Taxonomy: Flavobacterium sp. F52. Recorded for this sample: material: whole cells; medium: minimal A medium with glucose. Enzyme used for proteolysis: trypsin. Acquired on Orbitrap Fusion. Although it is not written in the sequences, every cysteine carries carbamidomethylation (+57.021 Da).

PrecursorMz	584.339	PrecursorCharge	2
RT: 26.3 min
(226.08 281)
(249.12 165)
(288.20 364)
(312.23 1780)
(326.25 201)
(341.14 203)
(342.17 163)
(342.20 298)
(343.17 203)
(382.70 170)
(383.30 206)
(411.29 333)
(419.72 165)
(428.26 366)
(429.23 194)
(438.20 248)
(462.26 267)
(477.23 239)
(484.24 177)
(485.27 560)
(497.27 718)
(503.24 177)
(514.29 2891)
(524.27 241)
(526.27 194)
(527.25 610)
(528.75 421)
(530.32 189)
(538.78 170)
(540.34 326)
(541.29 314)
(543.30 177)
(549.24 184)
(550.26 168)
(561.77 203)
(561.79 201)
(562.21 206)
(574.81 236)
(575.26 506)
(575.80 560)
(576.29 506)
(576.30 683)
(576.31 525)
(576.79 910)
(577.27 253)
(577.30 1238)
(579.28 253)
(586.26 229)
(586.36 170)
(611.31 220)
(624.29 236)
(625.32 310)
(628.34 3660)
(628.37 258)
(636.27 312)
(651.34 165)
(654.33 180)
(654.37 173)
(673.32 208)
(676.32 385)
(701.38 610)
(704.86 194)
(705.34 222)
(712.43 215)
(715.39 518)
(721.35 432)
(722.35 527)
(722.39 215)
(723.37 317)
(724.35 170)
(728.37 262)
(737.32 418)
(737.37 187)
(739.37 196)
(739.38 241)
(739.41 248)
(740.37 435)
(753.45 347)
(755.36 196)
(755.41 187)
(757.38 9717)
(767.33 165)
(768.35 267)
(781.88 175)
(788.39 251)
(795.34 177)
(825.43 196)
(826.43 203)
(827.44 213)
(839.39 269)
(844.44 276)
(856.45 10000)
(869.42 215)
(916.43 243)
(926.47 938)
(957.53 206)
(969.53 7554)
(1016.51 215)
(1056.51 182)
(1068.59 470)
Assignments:
m/z 288.20: y2
m/z 312.23: b3
m/z 341.14: int(ENP)
m/z 342.20: int(IVE)
m/z 383.30: a4
m/z 411.29: b4
m/z 419.72: y7-H2O 2+
m/z 485.27: y8 2+
m/z 497.27: y4-NH3
m/z 514.29: y4
m/z 540.34: b5
m/z 611.31: y5-NH3
m/z 628.34: y5
m/z 739.37: y6-H2O
m/z 757.38: y6
m/z 856.45: y7
m/z 969.53: y8
m/z 1068.59: y9
Leading candidate: VVIVENPELR
Est. probability: 0.99
Share of listed intensity explained: 62%
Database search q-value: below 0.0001
Order taken from the database: P7-E8, L9-R10